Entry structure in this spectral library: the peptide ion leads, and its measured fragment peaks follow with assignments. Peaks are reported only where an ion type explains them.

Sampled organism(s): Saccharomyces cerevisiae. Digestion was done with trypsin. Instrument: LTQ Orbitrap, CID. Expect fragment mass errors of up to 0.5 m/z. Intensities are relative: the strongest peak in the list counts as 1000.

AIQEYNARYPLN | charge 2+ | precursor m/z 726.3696
313.19:23 "b3",
326.18:40 "y3-NH3",
343.20:340 "y3",
442.23:41 "b4",
489.16:65 "y4-NH3",
506.29:568 "y4",
507.27:63 "y4 iso1",
587.20:21 "b5-H2O",
604.11:211 "b10++",
605.29:80 "b5",
606.33:17 "b5 iso1",
634.62:282 "y10++",
660.68:1000 "b11++",
662.49:215 "y5",
663.48:122 "y5 iso1",
701.24:21 "b6-H2O",
702.34:40 "b6-NH3",
703.37:11 "b6-NH3 iso1",
773.38:47 "b7-NH3",
790.40:121 "b7",
791.47:17 "b7 iso1",
847.46:157 "y7",
929.54:35 "b8-NH3",
946.47:520 "b8",
1010.49:74 "y8",
1092.54:28 "b9-NH3",
1093.59:20 "b9-NH3 iso1",
1109.55:791 "b9",
1139.53:84 "y9",
1319.70:30 "b11"
Assignment confidence: 99%

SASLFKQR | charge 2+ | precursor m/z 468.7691
228.02:104 "b3-H2O",
246.13:67 "b3",
289.66:84 "y4++",
303.29:181 "y2",
341.27:89 "b4-H2O",
346.30:131 "y5++",
380.84:115 "y6-H2O++",
389.83:1000 "y6++",
431.32:304 "y3",
432.33:26 "y3 iso1",
459.96:715 "precursor-H2O++",
488.39:58 "b5-H2O",
578.41:641 "y4",
579.45:59 "y4 iso1",
691.48:198 "y5",
762.51:57 "b7",
778.48:233 "y6",
779.54:22 "y6 iso1"
Assignment confidence: 99%

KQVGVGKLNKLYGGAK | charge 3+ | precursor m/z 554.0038
240.13:84 "b2-NH3",
332.26:36 "y4",
338.24:23 "b3-H2O",
339.25:36 "b3-NH3",
356.29:25 "b3",
405.92:20 "b8++",
425.86:30 "y8++",
482.30:85 "y9++",
527.13:81 "b10++",
608.44:121 "y6",
609.51:36 "y6 iso1",
624.45:25 "y12++",
653.21:441 "y13++",
665.15:37 "b12++",
693.74:112 "b13++",
697.48:52 "b7",
698.53:17 "b7 iso1",
702.49:588 "y14++",
736.54:71 "y7",
737.59:24 "y7 iso1",
748.90:116 "b15-H2O++ or b15-NH3++",
757.86:1000 "b15++",
766.52:827 "y15++",
850.50:54 "y8",
851.53:28 "y8 iso1",
963.52:41 "y9",
964.48:22 "y9 iso1"
Assignment confidence: 99%